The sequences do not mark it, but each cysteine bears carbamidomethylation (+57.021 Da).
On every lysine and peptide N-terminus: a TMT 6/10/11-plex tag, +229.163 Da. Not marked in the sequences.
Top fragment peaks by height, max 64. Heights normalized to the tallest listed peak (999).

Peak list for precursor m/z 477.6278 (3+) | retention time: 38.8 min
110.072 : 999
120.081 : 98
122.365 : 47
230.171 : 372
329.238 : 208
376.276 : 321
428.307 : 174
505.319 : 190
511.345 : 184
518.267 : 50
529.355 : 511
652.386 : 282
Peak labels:
376.276  y1 +K
505.319  y2 +E
652.386  y3 +F
329.238  b1 +V
428.307  b2 +V
529.355  b3 +T
511.345  b3-H2O
110.072  immonium H
120.081  immonium F
230.171  tag ion
Best match: VVTIHFEK
Probability: 99%
Other possibilities: n/a
PTMs: only the fixed ones
Elemental formula: C62[13C]8H113N13[15N]2O16
Calculated monoisotopic mass: 1429.8699 Da
Bond coverage: 6 of 7
From protein: Nuclear migration protein nudC (nudc, Q7ZVD2)

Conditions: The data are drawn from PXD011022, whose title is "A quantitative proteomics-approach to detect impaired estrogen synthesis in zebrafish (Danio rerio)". The sample was sourced from Danio rerio. Proteolytic enzyme: trypsin. Source instrument: Q Exactive.